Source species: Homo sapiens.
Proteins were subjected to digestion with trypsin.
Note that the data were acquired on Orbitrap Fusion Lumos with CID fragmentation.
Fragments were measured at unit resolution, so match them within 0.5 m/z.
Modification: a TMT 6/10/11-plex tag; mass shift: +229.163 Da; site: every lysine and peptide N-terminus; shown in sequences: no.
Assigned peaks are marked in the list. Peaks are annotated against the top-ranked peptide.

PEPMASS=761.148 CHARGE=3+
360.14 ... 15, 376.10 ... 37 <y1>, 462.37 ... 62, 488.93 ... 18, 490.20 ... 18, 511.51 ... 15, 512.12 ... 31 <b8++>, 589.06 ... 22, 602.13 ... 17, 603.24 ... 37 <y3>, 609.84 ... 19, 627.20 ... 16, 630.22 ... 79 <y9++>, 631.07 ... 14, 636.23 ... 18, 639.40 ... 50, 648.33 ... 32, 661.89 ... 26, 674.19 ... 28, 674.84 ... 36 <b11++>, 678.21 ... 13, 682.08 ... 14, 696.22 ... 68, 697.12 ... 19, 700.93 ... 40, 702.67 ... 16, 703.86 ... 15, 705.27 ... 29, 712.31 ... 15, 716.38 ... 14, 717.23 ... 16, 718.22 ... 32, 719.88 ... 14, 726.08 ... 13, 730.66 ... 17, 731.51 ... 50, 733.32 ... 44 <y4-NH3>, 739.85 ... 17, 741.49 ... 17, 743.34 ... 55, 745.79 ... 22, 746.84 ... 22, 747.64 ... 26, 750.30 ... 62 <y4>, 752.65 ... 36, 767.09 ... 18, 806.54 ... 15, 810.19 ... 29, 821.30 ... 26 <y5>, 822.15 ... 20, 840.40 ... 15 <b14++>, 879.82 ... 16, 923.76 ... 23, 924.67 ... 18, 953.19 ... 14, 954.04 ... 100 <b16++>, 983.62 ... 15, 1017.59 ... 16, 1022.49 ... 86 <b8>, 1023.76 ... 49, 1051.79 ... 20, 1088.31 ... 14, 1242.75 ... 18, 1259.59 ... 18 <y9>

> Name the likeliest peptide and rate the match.
VTIPGILVPDLIAFNLK
Chance of being right: 0.99
Other candidates: nothing close

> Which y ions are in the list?
y1, y3, y4, y5 and y9.